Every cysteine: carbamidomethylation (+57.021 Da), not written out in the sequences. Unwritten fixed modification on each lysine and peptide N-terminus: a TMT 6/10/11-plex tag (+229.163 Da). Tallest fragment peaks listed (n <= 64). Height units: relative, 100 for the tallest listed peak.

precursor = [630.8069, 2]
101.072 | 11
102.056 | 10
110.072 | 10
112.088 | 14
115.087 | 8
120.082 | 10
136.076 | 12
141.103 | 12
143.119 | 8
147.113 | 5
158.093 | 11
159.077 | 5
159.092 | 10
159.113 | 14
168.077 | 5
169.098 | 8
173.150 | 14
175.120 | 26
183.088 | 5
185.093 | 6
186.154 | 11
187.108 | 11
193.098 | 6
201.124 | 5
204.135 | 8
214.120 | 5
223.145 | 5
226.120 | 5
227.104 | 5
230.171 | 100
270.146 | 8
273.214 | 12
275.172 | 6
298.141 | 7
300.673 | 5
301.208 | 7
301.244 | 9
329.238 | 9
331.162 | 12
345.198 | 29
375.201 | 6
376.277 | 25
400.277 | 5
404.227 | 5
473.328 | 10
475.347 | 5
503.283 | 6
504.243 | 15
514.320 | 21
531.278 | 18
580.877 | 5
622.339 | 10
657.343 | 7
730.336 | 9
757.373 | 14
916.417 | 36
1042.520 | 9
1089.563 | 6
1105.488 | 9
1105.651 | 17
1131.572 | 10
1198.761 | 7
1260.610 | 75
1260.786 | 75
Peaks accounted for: 102.06 Imm-E; 112.09 Imm-R-NH3; 159.09 Imm-W; 230.17 whole tag; 345.20 b1; 375.20 y3; 503.28 a2; 504.24 y4; 531.28 b2; 730.34 y6; 757.37 b4; 916.42 y7; 1042.52 b6; 1260.61 parent
Shortlist:
  DWPEERAE [98%]
Mass error: +0.6 ppm; Explained intensity: 40%; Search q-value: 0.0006; Precursor neutral mass: 1259.599 Da

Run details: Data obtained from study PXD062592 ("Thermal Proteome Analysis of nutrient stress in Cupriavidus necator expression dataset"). The specimen is from Cupriavidus necator H16. Experimental condition: strain: H16; material: cells. The proteins underwent trypsin digestion. The mass spectrometer was Q Exactive. Peaks come from MaxQuant's processed lists, in which most multiply charged fragments are given as 1+.